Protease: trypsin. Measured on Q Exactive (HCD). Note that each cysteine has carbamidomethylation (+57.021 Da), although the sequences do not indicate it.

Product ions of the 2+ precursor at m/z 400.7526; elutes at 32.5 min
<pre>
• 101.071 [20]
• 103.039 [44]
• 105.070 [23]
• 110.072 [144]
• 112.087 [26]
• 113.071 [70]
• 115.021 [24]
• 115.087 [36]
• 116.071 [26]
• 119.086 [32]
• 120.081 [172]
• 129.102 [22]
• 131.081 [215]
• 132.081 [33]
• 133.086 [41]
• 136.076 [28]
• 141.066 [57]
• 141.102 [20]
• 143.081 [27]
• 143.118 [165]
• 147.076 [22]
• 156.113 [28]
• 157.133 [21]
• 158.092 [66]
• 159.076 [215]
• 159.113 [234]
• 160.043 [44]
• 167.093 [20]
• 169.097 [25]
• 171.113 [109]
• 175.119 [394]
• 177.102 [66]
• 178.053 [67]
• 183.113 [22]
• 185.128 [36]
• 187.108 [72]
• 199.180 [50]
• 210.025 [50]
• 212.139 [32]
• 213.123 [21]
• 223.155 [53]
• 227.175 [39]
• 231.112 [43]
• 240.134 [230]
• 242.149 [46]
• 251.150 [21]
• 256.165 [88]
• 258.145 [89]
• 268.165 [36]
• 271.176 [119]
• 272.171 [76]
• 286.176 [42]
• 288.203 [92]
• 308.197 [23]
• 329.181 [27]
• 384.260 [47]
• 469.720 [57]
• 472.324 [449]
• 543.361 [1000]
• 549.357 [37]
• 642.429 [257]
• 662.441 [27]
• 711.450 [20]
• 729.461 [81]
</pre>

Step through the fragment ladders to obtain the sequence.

Precursor (2+) at m/z 400.7526: neutral mass 799.491 Da.

y ladder, read from the C-terminal end, beginning with water plus a proton (19.018):
y1 175.119: +156.101 = R
y2 288.203: +113.084 = L/I
y4 472.324: +184.121 = perhaps A + L/I (order unknown)
y5 543.361: +71.037 = A
y6 642.429: +99.068 = V
y7 729.461: +87.032 = S
Remaining mass between the last y ion and MH+: 71.04 = A

The b series goes from the N-terminus, and its starting value is a proton (1.007):
b2 159.076: +158.069 = perhaps A + S, or G + T (order unknown)
b3 258.145: +99.069 = V
b4 329.181: +71.036 = A

Result: ASVA[184.121 Da]LR, incomplete where a mass is shown. Any L could be I.

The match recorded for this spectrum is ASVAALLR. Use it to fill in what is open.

Gap 184.121 -> AL (184.121)
The whole peptide comes to 799.492 Da, against 799.491 measured.

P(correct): 98%
Fragment ions: 175.119 is y1, 288.203 is y2, 472.324 is y4, 543.361 is y5, 642.429 is y6, 729.461 is y7, 159.076 is b2, 258.145 is b3, 329.181 is b4, 158.092 is y1-17, 271.176 is y2-17, 384.260 is y3-17, 711.450 is y7-18, 141.066 is b2-18, 240.134 is b3-18, 131.081 is a2, 115.087 is int. AA-28, 143.081 is int. AA, 143.118 is int. VA-28, 157.133 is int. AL-28, 159.113 is int. SV-28, 169.097 is int. SV-18, 171.113 is int. VA, 185.128 is int. AL, 187.108 is int. SV, 199.180 is int. LL-28, 227.175 is int. LL, 242.149 is int. VAA, 256.165 is int. AAL, 112.087 is immonium R-17